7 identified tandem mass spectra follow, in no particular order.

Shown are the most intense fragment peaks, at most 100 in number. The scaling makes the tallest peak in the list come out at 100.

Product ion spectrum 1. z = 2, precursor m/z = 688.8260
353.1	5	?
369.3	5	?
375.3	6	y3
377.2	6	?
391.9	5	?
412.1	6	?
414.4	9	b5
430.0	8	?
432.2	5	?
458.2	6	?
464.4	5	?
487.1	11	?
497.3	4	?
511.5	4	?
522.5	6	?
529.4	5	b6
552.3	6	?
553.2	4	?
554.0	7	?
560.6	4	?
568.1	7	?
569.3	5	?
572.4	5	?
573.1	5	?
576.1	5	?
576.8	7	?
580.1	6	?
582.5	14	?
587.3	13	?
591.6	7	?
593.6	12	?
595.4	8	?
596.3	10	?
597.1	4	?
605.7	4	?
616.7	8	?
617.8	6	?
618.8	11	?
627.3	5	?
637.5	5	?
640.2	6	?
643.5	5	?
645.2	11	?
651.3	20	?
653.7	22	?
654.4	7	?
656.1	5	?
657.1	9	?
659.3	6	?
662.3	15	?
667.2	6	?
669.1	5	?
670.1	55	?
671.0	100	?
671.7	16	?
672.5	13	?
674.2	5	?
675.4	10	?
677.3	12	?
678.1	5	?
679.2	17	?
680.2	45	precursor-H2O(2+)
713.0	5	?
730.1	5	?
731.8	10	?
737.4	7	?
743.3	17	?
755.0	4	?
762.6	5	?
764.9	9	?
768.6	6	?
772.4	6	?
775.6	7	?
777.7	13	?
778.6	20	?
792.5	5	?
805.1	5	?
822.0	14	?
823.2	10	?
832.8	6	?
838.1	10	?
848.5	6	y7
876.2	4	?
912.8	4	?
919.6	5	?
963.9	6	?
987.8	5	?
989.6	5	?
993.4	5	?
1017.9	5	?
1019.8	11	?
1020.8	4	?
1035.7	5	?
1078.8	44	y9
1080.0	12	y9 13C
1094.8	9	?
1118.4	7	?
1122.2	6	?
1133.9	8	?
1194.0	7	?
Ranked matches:
  AAGVDDASEWLSR	almost certain

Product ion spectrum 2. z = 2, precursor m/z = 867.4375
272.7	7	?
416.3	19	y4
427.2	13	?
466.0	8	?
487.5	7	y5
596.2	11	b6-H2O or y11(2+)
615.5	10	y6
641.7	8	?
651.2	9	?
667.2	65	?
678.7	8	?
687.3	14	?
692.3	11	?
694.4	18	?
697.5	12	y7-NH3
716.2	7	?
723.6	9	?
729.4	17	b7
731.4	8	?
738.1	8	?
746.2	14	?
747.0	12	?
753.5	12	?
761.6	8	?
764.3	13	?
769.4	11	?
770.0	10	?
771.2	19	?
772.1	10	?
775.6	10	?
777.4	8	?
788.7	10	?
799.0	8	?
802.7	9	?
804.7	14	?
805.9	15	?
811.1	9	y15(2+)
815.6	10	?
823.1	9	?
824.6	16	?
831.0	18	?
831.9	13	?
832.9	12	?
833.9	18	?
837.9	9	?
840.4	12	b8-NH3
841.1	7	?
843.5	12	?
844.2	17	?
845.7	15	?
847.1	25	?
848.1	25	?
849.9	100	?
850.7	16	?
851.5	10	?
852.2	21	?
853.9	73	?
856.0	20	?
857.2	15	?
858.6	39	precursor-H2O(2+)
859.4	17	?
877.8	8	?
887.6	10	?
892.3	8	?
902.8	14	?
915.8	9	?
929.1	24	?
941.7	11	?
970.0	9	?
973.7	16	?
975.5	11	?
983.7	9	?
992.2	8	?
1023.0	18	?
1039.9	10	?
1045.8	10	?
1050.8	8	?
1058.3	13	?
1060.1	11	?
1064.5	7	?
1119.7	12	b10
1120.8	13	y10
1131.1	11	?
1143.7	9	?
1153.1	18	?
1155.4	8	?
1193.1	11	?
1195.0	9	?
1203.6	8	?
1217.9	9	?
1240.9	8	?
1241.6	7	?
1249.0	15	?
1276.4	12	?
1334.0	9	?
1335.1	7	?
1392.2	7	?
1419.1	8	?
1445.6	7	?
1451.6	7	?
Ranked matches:
  LQDEGADQYVQAVGLK	highly likely

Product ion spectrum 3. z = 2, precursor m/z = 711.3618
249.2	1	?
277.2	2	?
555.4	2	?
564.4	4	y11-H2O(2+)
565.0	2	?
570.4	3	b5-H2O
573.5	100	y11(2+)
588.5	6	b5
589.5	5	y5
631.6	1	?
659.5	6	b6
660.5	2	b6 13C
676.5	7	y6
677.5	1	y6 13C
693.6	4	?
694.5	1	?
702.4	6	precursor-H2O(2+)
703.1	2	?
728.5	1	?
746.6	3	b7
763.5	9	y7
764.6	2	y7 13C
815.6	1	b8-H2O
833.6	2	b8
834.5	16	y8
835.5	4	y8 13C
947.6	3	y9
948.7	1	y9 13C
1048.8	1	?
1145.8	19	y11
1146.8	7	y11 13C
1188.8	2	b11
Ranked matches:
  YLPTLASSPEESK	almost certain

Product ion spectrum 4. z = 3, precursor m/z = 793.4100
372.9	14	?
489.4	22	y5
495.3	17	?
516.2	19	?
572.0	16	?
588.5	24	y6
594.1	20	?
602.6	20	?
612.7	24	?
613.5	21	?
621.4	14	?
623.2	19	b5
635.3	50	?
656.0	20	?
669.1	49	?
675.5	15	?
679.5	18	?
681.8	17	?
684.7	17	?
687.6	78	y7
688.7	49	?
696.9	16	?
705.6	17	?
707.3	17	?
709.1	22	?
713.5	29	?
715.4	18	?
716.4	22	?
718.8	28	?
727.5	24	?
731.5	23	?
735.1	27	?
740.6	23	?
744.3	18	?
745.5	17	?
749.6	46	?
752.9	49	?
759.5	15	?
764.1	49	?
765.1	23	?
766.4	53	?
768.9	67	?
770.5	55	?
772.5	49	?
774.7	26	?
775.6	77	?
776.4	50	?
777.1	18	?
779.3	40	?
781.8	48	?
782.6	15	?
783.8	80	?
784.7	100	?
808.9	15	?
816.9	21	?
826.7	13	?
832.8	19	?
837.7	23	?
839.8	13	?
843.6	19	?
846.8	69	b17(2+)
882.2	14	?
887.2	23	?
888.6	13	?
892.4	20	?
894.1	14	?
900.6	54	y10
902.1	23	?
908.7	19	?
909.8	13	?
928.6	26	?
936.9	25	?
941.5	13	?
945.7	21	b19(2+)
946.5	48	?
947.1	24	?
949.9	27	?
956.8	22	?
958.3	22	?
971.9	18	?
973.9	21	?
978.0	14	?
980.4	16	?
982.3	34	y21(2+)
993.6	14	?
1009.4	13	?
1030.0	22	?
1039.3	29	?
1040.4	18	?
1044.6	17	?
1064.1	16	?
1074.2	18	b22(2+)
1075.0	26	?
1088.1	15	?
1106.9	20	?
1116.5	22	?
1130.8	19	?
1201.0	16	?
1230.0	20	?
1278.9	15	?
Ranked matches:
  IWDHAAGSIVVEEAGGVVVDAAGR	almost certain

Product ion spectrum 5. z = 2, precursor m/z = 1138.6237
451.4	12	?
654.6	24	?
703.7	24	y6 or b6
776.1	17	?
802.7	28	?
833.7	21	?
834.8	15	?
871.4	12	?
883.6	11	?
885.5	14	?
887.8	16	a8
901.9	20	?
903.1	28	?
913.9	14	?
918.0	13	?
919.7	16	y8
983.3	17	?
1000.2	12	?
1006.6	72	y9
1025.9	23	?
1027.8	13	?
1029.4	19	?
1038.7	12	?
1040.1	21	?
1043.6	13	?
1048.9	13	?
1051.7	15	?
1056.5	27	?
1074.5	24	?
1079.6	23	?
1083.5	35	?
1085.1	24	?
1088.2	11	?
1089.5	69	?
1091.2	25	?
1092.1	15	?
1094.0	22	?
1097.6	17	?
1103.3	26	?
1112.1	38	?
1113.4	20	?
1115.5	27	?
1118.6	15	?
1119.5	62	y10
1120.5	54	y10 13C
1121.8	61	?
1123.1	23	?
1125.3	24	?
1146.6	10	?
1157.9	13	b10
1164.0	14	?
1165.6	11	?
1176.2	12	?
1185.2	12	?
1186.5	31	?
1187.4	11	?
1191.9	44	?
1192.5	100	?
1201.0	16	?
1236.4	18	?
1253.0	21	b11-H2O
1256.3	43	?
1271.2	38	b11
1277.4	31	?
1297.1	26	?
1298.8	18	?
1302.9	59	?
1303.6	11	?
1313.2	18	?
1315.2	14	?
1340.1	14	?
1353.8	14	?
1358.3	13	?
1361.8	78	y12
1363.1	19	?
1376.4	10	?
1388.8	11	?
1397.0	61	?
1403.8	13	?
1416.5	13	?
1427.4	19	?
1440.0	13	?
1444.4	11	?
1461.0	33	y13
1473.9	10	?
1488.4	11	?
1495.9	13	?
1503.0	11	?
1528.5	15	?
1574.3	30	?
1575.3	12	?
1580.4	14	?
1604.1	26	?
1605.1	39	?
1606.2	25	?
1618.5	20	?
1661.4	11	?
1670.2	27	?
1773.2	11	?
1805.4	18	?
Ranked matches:
  IFISELLVNQLSSESQEVIK	highly likely

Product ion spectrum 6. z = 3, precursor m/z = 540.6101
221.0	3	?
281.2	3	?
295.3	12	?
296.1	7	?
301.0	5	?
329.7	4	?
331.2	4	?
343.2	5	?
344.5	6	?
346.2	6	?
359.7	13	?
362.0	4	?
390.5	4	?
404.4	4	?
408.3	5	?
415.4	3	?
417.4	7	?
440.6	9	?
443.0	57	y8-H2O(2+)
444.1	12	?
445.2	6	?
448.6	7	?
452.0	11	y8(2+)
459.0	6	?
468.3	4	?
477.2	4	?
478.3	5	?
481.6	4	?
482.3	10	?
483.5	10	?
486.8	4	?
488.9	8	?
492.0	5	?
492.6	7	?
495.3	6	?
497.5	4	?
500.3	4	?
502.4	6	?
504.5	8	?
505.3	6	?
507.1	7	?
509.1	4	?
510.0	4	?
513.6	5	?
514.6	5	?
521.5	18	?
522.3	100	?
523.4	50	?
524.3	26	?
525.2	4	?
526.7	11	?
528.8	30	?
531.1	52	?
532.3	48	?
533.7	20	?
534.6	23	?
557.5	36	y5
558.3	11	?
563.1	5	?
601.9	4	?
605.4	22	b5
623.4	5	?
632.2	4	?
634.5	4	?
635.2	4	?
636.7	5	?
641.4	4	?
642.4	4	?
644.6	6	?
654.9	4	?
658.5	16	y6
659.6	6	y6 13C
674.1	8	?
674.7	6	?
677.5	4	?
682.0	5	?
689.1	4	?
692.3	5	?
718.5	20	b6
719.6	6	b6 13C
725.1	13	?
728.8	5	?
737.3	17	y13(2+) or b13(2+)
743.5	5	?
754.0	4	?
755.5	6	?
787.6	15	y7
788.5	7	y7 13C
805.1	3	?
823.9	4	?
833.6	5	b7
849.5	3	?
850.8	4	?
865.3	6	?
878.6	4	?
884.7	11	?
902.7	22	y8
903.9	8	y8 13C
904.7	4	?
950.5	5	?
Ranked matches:
  FKDDVIDETPELAK	almost certain

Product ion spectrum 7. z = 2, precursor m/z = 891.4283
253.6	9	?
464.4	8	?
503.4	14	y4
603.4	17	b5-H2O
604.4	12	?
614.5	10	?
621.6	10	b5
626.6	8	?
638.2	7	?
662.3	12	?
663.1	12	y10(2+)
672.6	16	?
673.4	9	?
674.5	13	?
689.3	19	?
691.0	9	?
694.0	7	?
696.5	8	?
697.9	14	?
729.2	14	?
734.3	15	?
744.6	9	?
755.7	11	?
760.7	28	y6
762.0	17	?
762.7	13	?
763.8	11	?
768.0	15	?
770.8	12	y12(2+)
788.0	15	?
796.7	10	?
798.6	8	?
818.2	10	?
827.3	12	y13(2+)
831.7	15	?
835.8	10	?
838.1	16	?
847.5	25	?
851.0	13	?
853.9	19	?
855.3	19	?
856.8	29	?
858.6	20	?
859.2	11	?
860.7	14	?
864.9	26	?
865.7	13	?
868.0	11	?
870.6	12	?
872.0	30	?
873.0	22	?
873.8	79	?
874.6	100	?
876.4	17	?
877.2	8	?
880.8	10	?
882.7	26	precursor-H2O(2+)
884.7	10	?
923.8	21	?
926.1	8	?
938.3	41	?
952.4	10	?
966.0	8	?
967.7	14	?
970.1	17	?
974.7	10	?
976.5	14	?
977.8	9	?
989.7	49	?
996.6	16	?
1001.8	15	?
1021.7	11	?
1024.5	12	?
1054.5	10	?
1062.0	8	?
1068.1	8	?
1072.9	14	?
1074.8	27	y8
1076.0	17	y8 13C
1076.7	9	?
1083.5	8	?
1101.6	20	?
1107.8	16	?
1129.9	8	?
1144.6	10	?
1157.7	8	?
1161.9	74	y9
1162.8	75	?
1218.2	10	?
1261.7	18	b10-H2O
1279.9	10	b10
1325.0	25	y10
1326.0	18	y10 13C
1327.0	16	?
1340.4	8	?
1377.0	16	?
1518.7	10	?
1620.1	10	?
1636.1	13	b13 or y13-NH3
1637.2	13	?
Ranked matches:
  EINTYSWQQEWAVK	almost certain

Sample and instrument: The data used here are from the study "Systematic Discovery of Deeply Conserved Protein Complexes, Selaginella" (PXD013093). The sample analysed here came from Selaginella moellendorffii. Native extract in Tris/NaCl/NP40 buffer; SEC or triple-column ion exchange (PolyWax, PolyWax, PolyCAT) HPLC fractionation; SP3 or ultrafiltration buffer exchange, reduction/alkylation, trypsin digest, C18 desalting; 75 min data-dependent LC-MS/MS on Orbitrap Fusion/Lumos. Protein digestion was performed with trypsin. Spectra were acquired on Orbitrap Fusion Lumos. Fragment tolerance: 0.5 m/z.